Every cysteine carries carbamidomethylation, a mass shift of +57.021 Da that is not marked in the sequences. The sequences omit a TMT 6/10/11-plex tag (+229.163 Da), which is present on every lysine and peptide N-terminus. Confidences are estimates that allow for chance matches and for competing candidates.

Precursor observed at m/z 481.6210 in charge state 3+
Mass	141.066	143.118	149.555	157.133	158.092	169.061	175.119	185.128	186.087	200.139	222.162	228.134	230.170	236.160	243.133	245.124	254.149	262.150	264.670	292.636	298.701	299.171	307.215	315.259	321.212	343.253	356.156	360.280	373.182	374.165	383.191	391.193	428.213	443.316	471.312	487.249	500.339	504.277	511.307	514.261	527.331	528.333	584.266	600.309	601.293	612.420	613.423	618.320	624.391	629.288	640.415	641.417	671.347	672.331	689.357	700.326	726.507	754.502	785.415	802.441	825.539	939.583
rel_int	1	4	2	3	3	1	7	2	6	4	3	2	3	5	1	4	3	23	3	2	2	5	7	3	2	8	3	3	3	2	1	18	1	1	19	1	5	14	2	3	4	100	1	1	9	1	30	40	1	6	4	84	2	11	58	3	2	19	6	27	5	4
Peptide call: LQGIIANIESR [very high, 99%]
Matched intensity: 90% | Cleavages seen: 10 of 10 | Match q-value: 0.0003 | Source protein: Adenylate kinase (ADK1, G0RY15) | Residues: 11-21 | Organism: Chaetomium thermophilum
Peak identities: 175.12 [y1], 262.15 [y2], 391.19 [y3], 504.28 [y4], 618.32 [y5], 689.36 [y6], 802.44 [y7], 343.25 [b1], 471.31 [b2], 528.33 [b3], 641.42 [b4], 754.50 [b5], 825.54 [b6], 939.58 [b7], 158.09 [y1-17], 245.12 [y2-17], 373.18 [y3-18], 374.17 [y3-17], 487.25 [y4-17], 600.31 [y5-18], 601.29 [y5-17], 671.35 [y6-18], 672.33 [y6-17], 785.42 [y7-17], 511.31 [b3-17], 624.39 [b4-17], 315.26 [a1], 443.32 [a2], 500.34 [a3], 613.42 [a4], 726.51 [a5], 157.13 [int(IA-28)], 185.13 [int(IA)], 186.09 [int(QG)], 200.14 [int(NI-28)], 228.13 [int(NI)], 243.13 [int(IE)], 299.17 [int(QGI)], 428.21 [int(ANIE)], 230.17 [tag ion]

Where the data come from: Sample species: Thermochaetoides thermophila. Conditions of this sample: strain: CGMCC 3.17990; material: mycelium; medium: CCM medium; time: 3 days growth; temperature: 30, 50 and 55 °C mixed in one TMT set; fraction: 1. Protease used: trypsin. Instrument and fragmentation method: Q Exactive Plus, HCD.